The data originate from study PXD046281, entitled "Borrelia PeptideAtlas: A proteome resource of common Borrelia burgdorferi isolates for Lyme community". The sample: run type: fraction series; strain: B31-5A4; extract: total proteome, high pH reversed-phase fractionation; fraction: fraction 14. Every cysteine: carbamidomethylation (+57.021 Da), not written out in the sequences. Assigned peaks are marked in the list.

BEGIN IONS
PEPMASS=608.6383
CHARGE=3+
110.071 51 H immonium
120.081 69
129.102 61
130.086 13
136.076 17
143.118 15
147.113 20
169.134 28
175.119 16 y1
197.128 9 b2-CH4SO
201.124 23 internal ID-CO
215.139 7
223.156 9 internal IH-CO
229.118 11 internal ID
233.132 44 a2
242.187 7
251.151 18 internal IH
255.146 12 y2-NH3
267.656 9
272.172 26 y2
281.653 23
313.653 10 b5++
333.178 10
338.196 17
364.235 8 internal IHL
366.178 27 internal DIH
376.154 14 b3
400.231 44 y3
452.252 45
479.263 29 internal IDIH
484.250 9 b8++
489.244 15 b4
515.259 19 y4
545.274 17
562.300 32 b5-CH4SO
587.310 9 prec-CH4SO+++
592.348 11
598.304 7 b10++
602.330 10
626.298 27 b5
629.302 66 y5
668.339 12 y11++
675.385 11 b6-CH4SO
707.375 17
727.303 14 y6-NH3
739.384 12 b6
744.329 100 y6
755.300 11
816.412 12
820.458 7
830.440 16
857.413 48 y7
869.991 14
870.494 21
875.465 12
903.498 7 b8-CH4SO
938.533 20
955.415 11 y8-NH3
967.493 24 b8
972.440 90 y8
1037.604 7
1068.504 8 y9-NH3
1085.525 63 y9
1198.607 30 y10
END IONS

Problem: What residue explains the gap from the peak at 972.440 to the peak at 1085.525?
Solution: Spacing 113.085 -> leucine or isoleucine (L/I), residue mass 113.084.

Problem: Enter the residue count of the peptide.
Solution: Its length is 15 residues.

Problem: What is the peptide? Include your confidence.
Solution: M[Oxidation]IDIHLLDIDNDQPR
Posterior probability: 99%

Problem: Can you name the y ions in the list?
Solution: y1, y2, y3, y4, y5, y6, y7, y8, y9, y10 and y11.

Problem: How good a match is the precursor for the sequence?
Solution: m/z (calc) = 608.6367; error = +2.6 ppm.

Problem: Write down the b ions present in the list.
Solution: b3, b4, b5, b6, b8 and b10.

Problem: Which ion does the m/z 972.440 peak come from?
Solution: m/z 972.440 is identified as y8, representing the last 8 residues (DIDNDQPR), charge 1+.